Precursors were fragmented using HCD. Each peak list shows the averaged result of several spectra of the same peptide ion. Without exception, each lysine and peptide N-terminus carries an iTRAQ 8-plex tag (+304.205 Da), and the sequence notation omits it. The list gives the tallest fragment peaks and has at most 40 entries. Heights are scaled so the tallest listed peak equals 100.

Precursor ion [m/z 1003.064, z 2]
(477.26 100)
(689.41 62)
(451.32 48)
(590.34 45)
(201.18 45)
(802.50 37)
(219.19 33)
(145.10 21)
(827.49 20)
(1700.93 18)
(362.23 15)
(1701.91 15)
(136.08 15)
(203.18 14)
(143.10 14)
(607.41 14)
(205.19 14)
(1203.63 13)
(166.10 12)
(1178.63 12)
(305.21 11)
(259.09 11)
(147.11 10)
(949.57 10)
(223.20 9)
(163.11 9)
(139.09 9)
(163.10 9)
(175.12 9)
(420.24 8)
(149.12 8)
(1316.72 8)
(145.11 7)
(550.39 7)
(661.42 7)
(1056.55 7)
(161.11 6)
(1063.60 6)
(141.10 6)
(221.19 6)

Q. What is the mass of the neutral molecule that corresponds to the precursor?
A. 2004.113 Da, the result of (m/z minus 1.00728) times 2.

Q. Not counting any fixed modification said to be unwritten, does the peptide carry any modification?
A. No, none to report.

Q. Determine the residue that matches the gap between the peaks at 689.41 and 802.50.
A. Gap: 113.09 | Match: leucine or isoleucine (L/I) | Residue mass: 113.08

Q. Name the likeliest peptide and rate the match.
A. GDIVIFNDGYGVK, high, 99%

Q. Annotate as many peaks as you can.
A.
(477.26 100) b2+
(689.41 62) b4+
(451.32 48) y1+
(590.34 45) b3+
(201.18 45) ?
(802.50 37) b5+
(219.19 33) ?
(145.10 21) ?
(827.49 20) y5+
(1700.93 18) ?
(362.23 15) b1+
(1701.91 15) ?
(136.08 15) immonium Y
(203.18 14) ?
(143.10 14) ?
(607.41 14) y3+
(205.19 14) ?
(1203.63 13) y8+
(166.10 12) ?
(1178.63 12) b8+
(305.21 11) cleaved tag
(259.09 11) ?
(147.11 10) ?
(949.57 10) b6+
(223.20 9) ?
(163.11 9) ?
(139.09 9) ?
(163.10 9) ?
(175.12 9) ?
(420.24 8) ?
(149.12 8) ?
(1316.72 8) y9+
(145.11 7) ?
(550.39 7) y2+
(661.42 7) a4+
(1056.55 7) y7+
(161.11 6) ?
(1063.60 6) b7+
(141.10 6) ?
(221.19 6) ?

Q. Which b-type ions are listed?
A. b1, b2, b3, b4, b5, b6, b7 and b8.

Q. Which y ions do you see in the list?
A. y1, y2, y3, y5, y7, y8 and y9.

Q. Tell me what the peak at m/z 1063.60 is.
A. mz=1063.60; ion=b7+; description=the first 7 residues (GDIVIFN), charge 1+

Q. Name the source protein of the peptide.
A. Co-chaperonin GroES (groES, P0A6F9), residues 62 to 74.